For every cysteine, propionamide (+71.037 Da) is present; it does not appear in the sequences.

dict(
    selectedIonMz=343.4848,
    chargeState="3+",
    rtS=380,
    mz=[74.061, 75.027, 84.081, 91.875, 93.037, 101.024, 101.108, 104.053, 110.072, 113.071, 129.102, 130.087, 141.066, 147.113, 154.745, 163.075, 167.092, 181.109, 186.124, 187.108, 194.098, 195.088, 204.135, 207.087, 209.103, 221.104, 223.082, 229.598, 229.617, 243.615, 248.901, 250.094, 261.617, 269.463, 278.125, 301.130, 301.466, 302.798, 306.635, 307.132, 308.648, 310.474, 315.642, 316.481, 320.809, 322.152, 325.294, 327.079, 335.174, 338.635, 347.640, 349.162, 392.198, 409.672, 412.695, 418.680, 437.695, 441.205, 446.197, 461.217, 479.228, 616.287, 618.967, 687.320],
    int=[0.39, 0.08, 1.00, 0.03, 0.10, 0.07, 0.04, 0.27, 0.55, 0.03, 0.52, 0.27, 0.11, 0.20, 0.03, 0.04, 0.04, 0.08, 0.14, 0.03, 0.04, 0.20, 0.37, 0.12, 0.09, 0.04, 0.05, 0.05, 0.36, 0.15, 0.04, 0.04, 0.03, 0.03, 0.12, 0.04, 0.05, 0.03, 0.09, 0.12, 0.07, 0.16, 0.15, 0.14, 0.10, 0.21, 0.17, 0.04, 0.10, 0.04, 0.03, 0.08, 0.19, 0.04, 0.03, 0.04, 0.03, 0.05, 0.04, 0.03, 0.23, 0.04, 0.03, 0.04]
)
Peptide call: M(+15.99)GHAHSGMGK
Estimated probability: 99%
Elemental formula: C40H65N15O13S2; Theoretical neutral mass: 1027.4328 Da; Share of listed intensity explained: 65%; Bonds covered: 9 of 9; Protein: Synapsin-1 (SYN1, P17600); Position in protein: 270-279; Organism: Homo sapiens
Fragment assignments: imm. K-NH3 (84.081); imm. H (110.072); y1-H2O (129.102); y1++ (74.061); y2 (204.135); imm. M (104.053); y1-NH3 (130.087); y5 (479.228); precursor-CH4SO+++ (322.152); y1 (147.113); y4 (392.198); y2-H2O (186.124); b3-CH4SO (278.125); b4++ (207.087); b2-CH4SO (141.066); y3 (335.174); b4-CH4SO (349.162); y6++ (308.648); y9++ (441.205); y6 (616.287); imm. K (101.108); y7 (687.320); b7-H2O++ (338.635); y5-H2O (461.217); y2-NH3 (187.108); b7++ (347.640); y8++ (412.695)

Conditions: The biological material was derived from Homo sapiens. Sample conditions: material: brain tissue, Brodmann area 39; extract: sarkosyl-insoluble fraction; clinical group: progressive supranuclear palsy. Proteins were digested with trypsin. Run on Q Exactive HF, fragmented with HCD.